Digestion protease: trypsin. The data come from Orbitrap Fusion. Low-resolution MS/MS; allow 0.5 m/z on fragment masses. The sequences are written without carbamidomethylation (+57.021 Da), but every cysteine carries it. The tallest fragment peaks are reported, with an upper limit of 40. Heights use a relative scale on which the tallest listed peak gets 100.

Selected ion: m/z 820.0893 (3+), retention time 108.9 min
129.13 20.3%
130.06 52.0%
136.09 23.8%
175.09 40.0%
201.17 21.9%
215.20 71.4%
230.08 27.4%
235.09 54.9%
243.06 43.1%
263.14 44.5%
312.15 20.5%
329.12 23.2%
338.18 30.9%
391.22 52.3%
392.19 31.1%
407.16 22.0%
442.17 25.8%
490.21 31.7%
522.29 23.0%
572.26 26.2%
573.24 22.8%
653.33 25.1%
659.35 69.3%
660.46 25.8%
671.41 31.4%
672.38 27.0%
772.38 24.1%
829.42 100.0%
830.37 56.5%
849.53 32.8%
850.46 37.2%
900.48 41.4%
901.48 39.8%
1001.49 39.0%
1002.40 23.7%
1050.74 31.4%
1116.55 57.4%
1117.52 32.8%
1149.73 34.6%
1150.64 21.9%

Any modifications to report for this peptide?
None to report.

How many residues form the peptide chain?
Length: 22 residues.

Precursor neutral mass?
Neutral mass: 2457.246 Da; formula: (m/z − 1.00728) × 3.

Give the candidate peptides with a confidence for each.
EIITTMLVNDLVDTAGISYAYR [0.99]

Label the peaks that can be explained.
136.09,immonium Y
175.09,y1
215.20,a2
243.06,b2
338.18,y2
391.22,y3-H2O
572.26,y4
659.35,y5
660.46,y5 13C
772.38,y6
829.42,y7
830.37,y7 13C
900.48,y8
1001.49,y9
1002.40,y9 13C
1116.55,y10
1117.52,y10 13C

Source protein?
NAD-specific glutamate dehydrogenase (gdh, A0R1C2), residues 1306 to 1327.

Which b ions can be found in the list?
b2.

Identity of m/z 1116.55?
The annotation at m/z 1116.55 is y10, which stands for the last 10 residues (DTAGISYAYR), charge 1+.